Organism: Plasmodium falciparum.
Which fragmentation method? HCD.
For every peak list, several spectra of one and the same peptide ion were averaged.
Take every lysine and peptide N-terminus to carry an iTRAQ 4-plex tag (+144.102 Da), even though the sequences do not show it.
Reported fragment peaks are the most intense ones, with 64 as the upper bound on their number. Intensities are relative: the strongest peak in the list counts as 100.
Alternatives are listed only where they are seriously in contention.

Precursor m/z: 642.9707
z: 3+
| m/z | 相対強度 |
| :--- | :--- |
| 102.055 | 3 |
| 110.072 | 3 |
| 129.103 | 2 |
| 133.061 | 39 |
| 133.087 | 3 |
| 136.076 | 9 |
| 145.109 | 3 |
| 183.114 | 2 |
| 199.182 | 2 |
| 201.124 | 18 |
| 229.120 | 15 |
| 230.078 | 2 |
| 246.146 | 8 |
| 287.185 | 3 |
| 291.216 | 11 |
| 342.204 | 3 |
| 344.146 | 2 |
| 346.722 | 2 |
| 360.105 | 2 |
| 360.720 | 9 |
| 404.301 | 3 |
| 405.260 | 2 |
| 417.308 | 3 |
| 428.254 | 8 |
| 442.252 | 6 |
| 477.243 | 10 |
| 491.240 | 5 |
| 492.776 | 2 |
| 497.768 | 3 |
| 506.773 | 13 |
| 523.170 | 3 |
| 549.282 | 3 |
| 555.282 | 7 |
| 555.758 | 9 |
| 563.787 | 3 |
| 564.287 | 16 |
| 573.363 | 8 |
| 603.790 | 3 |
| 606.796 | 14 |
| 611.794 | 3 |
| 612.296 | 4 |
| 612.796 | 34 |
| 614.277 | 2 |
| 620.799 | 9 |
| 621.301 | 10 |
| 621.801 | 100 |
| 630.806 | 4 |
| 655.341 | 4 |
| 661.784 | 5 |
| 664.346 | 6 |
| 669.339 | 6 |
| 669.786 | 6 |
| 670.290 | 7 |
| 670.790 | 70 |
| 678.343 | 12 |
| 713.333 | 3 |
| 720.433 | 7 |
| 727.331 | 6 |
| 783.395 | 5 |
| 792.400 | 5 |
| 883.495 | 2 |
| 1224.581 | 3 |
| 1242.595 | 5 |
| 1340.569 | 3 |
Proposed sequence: KSS(+79.97)FYEDDLLDIN
Posterior probability: 0.60
Competing matches: KS(+79.97)SFYEDDLLDIN [0.40]
The doubt is over which residue is modified.
Protein: Bifunctional glucose-6-phosphate 1-dehydrogenase/6-phosphogluconolactonase (GluPho, Q8IKU0) | Location: 898-910
Ion assignments, assuming the first: 133.061 y1; 246.146 y2; 417.308 b1; 491.240 b5++; 555.758 b6++; 1340.569 b8; 670.790 b8++; 727.331 b9++; 229.120 y2-NH3; 344.146 y3-NH3; 573.363 b3-H3PO4; 287.185 b3-H3PO4++; 720.433 b4-H3PO4; 360.720 b4-H3PO4++; 883.495 b5-H3PO4; 442.252 b5-H3PO4++; 506.773 b6-H3PO4++; 564.287 b7-H3PO4++; 1242.595 b8-H3PO4; 621.801 b8-H3PO4++; 661.784 b8-H2O++; 678.343 b9-H3PO4++; 792.400 b11-H3PO4++; 342.204 internal DLL; 360.105 internal EDD; 523.170 internal YEDD; 102.055 E immonium; 136.076 Y immonium; 145.109 whole tag